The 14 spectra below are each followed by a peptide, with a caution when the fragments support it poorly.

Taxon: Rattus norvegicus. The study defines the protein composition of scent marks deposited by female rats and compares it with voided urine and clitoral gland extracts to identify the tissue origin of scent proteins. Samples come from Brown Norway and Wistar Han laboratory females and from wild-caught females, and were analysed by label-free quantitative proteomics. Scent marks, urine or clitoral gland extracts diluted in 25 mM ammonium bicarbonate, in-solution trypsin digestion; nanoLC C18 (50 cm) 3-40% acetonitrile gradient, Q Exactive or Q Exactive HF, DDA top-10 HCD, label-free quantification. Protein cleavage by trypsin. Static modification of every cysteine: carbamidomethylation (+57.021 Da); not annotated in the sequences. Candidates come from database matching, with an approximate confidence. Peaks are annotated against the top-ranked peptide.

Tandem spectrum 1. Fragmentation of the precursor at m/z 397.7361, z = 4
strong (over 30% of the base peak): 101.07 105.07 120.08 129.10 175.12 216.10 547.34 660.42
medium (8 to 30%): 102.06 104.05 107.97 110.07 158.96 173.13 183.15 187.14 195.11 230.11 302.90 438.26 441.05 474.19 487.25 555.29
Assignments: y(1) (175.12) | y(4) (547.34) | y(5) (660.42) | y(7)^2 (438.26) | b(4) (487.25) | immonium Q (101.07) | immonium E (102.06) | immonium F (120.08)
Suggested sequence: KTQEILSQLPFKR [0.90]

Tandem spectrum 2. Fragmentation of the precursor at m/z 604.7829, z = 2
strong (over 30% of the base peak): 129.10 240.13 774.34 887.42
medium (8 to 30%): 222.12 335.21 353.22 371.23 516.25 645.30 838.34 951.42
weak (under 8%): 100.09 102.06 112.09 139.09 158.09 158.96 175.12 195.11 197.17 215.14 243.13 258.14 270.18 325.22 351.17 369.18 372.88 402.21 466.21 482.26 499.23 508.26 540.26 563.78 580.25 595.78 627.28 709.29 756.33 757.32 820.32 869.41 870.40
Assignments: y(1) (175.12) | y(4) (466.21) | y(5) (580.25) | y(6) (709.29) | y(7) (838.34) | y(8) (951.42) | y(9)^2 (540.26) | b(2) (258.14) | b(3) (371.23) | y(1)-NH3 (158.09) | y(4)-CH4SO (402.21) | y(5)-CH4SO (516.25) | y(6)-CH4SO (645.30) | y(7)-CH4SO (774.34) | y(7)-H2O (820.32) | y(8)-CH4SO (887.42) | y(9)-CH4SO^2 (508.26) | b(2)-H2O (240.13) | b(3)-H2O (353.22) | b(4)-H2O (482.26) | a(1) (102.06) | precursor-H2O^2 (595.78) | internal IE-CO (215.14) | internal IE (243.13) | immonium R-NH3 (112.09)
Suggested sequence: EKIEENGSM(+15.99)R [0.99]

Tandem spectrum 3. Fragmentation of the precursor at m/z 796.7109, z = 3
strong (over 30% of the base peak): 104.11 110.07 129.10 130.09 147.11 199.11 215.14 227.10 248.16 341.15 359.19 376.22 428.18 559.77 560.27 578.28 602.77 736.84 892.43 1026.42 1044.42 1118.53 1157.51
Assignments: y(1) (147.11) | y(2) (248.16) | y(3) (376.22) | y(5) (578.28) | y(8) (892.43) | y(10) (1118.53) | y(10)^2 (559.77) | b(9) (1044.42) | b(10) (1157.51) | y(1)-H2O (129.10) | y(1)-NH3 (130.09) | y(3)-NH3 (359.19) | y(5)-H2O (560.27) | b(9)-H2O (1026.42) | a(2) (215.14) | internal PE-CO (199.11) | internal PE (227.10) | internal PEN (341.15) | internal PENS (428.18) | immonium H (110.07)
Suggested sequence: ELTDGHFEDILPENSISDQTK [0.90]

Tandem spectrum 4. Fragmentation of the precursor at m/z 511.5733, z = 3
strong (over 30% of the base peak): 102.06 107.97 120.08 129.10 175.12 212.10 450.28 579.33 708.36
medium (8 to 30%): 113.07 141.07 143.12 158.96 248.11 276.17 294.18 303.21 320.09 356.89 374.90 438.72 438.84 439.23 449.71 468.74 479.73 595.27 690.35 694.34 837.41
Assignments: y(1) (175.12) | y(2) (303.21) | y(3) (450.28) | y(4) (579.33) | y(5) (708.36) | y(6) (837.41) | y(5)-H2O (690.35) | internal DM(+15.99)G (320.09) | immonium E (102.06) | immonium F (120.08)
Suggested sequence: KDM(+15.99)GFTEEEFKR [0.99]

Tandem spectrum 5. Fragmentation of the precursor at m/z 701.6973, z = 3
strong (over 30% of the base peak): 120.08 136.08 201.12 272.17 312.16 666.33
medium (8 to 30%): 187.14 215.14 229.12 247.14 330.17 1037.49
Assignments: y(2) (272.17) | y(5) (666.33) | y(8) (1037.49) | b(2) (229.12) | b(3) (330.17) | b(3)-H2O (312.16) | a(2) (201.12) | internal LT-CO (187.14) | internal LT (215.14) | internal FV (247.14) | immonium F (120.08) | immonium Y (136.08)
Suggested sequence: DLTLLFVTYEELHQEPR [0.90]

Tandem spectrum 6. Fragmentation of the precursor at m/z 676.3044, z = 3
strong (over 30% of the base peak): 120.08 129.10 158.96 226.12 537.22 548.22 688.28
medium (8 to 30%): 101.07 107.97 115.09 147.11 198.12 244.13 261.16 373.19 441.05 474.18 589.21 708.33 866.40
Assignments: y(1) (147.11) | y(2) (261.16) | y(6) (708.33) | y(8) (866.40) | b(2) (244.13) | b(4) (474.18) | b(5) (589.21) | b(6) (688.28) | y(1)-H2O (129.10) | b(2)-H2O (226.12) | internal PQF (373.19) | immonium Q (101.07) | immonium F (120.08)
Suggested sequence: DKDDDVPQFTSAGENFNK [0.90]

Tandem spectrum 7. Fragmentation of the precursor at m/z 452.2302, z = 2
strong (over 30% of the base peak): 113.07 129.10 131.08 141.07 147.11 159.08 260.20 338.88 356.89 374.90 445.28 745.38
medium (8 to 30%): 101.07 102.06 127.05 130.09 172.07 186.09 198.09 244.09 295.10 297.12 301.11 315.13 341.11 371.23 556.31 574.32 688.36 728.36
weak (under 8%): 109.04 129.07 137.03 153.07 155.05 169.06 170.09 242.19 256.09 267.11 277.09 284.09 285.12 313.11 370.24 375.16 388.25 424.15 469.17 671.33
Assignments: y(1) (147.11) | y(2) (260.20) | y(3) (388.25) | y(4) (445.28) | y(5) (574.32) | y(6) (688.36) | y(7) (745.38) | b(2) (159.08) | y(1)-H2O (129.10) | y(1)-NH3 (130.09) | y(2)-H2O (242.19) | y(3)-H2O (370.24) | y(3)-NH3 (371.23) | y(5)-H2O (556.31) | y(6)-NH3 (671.33) | y(7)-NH3 (728.36) | b(2)-H2O (141.07) | b(3)-H2O (198.09) | b(4)-NH3 (313.11) | a(2) (131.08) | internal GN (172.07) | internal GQ (186.09) | internal NE (244.09) | internal EGQ-H2O (297.12) | internal GNE (301.11) | internal EGQ (315.13) | immonium Q (101.07) | immonium E (102.06)
Suggested sequence: GTGNEGQLK [0.99]

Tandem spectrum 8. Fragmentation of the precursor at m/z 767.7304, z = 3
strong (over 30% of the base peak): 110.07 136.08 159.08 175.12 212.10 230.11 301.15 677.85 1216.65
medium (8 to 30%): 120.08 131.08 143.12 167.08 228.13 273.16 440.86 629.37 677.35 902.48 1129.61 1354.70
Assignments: y(1) (175.12) | y(5) (629.37) | y(7) (902.48) | y(9) (1129.61) | y(10) (1216.65) | y(11)^2 (677.35) | b(2) (159.08) | b(3) (230.11) | b(4) (301.15) | b(3)-H2O (212.10) | a(2) (131.08) | a(4) (273.16) | internal NL (228.13) | immonium H (110.07) | immonium Y (136.08)
Suggested sequence: ASAAVGLSYGAHSNLCINQIVR [0.90]

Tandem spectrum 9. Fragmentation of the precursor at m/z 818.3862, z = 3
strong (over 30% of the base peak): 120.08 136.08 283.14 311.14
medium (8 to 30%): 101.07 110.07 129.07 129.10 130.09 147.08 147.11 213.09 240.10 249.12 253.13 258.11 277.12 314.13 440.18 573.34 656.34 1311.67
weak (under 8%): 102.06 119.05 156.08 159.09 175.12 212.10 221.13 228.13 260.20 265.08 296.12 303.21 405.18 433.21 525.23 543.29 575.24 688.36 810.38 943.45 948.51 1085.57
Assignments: y(1) (147.11) | y(2) (260.20) | y(6) (573.34) | y(7) (688.36) | y(9) (948.51) | y(10) (1085.57) | y(10)^2 (543.29) | y(12) (1311.67) | y(12)^2 (656.34) | y(17)^2 (943.45) | b(2) (311.14) | b(3) (440.18) | y(1)-H2O (129.10) | y(1)-NH3 (130.09) | a(2) (283.14) | internal GA (129.07) | internal NP (212.10) | internal PD (213.09) | internal TF-CO (221.13) | internal EQ-H2O (240.10) | internal TF (249.12) | internal EQ (258.11) | internal FE (277.12) | internal PDT-H2O (296.12) | internal PDT (314.13) | internal FEQ (405.18) | internal PDTFN (575.24) | immonium Q (101.07) | immonium E (102.06) | immonium H (110.07) | immonium F (120.08) | immonium Y (136.08)
Suggested sequence: YFEQPDTFNPEHFLDANGALK [0.99]

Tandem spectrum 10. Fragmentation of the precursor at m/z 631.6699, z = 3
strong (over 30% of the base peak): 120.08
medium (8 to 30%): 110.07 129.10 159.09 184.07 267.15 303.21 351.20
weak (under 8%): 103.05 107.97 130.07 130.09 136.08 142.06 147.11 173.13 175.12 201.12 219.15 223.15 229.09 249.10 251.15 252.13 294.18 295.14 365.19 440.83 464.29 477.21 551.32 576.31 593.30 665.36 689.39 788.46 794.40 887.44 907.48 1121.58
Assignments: y(1) (147.11) | y(2) (294.18) | y(3) (351.20) | y(4) (464.29) | y(5) (551.32) | y(6) (665.36) | y(7) (794.40) | y(8) (907.48) | y(10) (1121.58) | b(2) (295.14) | b(7) (887.44) | y(1)-H2O (129.10) | y(1)-NH3 (130.09) | a(2) (267.15) | internal SL-CO (173.13) | internal SL (201.12) | internal HI-CO (223.15) | internal HI (251.15) | internal VQH (365.19) | immonium H (110.07) | immonium F (120.08)
Suggested sequence: FFVQHIDVLENSLGFK [0.99]

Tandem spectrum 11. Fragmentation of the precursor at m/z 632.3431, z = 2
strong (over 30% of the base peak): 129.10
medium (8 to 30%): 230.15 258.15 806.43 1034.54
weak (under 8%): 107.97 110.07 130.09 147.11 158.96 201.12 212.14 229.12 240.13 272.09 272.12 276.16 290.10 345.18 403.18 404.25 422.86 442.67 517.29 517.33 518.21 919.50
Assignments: y(1) (147.11) | y(2) (276.16) | y(3) (404.25) | y(4) (517.33) | y(7) (806.43) | y(8) (919.50) | y(9) (1034.54) | b(2) (230.15) | b(3) (345.18) | y(1)-H2O (129.10) | y(1)-NH3 (130.09) | y(2)-H2O (258.15) | b(2)-H2O (212.14) | internal SSD-H2O (272.09) | internal SSD (290.10) | internal DLSS (403.18)
Suggested sequence: TKDLSSDIKEK [0.99]

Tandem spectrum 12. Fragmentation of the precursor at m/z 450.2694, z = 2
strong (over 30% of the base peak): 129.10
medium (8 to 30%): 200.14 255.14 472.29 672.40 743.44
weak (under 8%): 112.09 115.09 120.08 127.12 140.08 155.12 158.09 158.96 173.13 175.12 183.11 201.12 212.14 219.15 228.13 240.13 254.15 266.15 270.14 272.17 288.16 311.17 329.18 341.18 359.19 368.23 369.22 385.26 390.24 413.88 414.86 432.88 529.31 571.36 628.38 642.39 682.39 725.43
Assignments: y(1) (175.12) | y(2) (272.17) | y(4) (529.31) | y(5) (642.39) | y(1)-NH3 (158.09) | y(2)-NH3 (255.14) | b(2)-H2O (240.13) | immonium R-NH3 (112.09)
Suggested sequence: KELEKPR [0.55]; or GTVLLSGPR [0.20]

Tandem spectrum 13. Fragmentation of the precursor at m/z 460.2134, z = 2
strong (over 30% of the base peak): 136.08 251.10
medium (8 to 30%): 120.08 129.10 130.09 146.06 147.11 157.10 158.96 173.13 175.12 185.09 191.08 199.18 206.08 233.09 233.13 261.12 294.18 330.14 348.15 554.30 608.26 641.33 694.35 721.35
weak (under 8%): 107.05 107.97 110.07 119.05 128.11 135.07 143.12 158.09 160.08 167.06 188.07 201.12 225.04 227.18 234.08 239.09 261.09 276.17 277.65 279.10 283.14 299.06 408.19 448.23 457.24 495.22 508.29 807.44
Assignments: y(1) (147.11) | y(2) (294.18) | y(3) (457.24) | y(4) (554.30) | y(4)^2 (277.65) | y(5) (641.33) | b(2) (279.10) | y(1)-H2O (129.10) | y(1)-NH3 (130.09) | y(2)-H2O (276.17) | b(2)-H2O (261.09) | a(2) (251.10) | internal SP-CO (157.10) | internal SP (185.09) | internal PY-CO (233.13) | internal PY (261.12) | internal YSP-H2O (330.14) | internal YSP (348.15) | internal PYF (408.19) | internal SPYF (495.22) | immonium F (120.08) | immonium Y (136.08)
Suggested sequence: DYSPYFK [0.85]

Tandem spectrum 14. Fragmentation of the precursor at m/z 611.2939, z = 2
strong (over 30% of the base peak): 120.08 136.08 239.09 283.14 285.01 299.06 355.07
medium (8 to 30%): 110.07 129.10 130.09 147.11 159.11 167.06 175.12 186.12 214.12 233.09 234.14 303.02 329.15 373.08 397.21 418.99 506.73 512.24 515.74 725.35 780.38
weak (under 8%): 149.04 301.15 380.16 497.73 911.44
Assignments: y(1) (147.11) | y(2) (234.14) | y(3) (397.21) | y(4) (512.24) | y(6) (725.35) | y(8) (911.44) | y(1)-H2O (129.10) | y(1)-NH3 (130.09) | b(3)-H2O (380.16) | a(2) (283.14) | internal VN-CO (186.12) | internal VN (214.12) | internal SVN (301.15) | internal NVD (329.15) | immonium F (120.08) | immonium Y (136.08)
Suggested sequence: FYSVNVDYSK [0.95]